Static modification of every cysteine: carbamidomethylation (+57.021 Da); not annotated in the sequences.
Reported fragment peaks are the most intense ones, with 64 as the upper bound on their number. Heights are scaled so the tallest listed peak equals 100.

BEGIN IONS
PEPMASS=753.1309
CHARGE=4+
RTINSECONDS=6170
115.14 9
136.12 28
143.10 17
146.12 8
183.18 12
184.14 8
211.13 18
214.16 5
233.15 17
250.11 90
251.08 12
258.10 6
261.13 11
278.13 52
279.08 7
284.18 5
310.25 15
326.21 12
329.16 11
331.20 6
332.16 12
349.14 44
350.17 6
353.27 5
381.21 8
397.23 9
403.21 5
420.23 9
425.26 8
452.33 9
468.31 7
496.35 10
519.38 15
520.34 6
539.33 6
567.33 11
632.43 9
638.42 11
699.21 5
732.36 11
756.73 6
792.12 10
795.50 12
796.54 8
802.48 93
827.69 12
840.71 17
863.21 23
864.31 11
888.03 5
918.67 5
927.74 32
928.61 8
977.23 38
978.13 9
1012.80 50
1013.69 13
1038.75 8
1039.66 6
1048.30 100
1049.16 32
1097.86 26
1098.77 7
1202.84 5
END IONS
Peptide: NYAAADPLVAAVEAAAKTEDDKYIAAAMR
Conf.: 99%
Calculated monoisotopic mass: 3008.4913 Da | Precursor error: +1.0 ppm | Intensity explained: 69% | Bond coverage: 18 of 28 | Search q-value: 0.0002
Peak annotations:
* 519.38 = y5
* 632.43 = y6 +I
* 795.50 = y7 +Y
* 1038.75 = y9 +DK
* 756.73 = y13^2+
* 792.12 = y14^2+ +A
* 827.69 = y15^2+ +A
* 863.21 = y16^2+ +A
* 927.74 = y17^2+ +E
* 977.23 = y18^2+ +V
* 1012.80 = y19^2+ +A
* 1048.30 = y20^2+ +A
* 699.21 = y20^3+
* 1097.86 = y21^2+ +V
* 732.36 = y21^3+
* 1202.84 = y23^2+ +PL
* 802.48 = y23^3+
* 840.71 = y24^3+ +D
* 888.03 = y26^3+ +AA
* 278.13 = b2 +NY
* 349.14 = b3 +A
* 420.23 = b4 +A
* 918.67 = y17-18^2+
* 261.13 = b2-17
* 331.20 = b3-18
* 332.16 = b3-17
* 403.21 = b4-17
* 250.11 = a2
* 136.12 = imm. Y
* 350.17 = b3 isotope
* 520.34 = y5 isotope

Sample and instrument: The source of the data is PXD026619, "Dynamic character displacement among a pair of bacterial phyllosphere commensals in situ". The study covers Rhizobium sp. Leaf68 and Sphingomonas sp. Leaf257. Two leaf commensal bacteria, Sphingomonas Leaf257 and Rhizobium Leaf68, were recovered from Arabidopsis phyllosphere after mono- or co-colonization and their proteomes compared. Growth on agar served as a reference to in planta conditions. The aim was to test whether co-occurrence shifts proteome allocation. Cell pellets lysed in urea with sonication, reduced, alkylated, trypsin digested, C18 desalted; analysed by nanoUPLC on Orbitrap Fusion Tribrid, 3% ACN/0.1% FA resolubilization. Digestion was done with trypsin. Spectra from Orbitrap Fusion, fragmentation method HCD. MS2 resolution: low (0.5 m/z tolerance).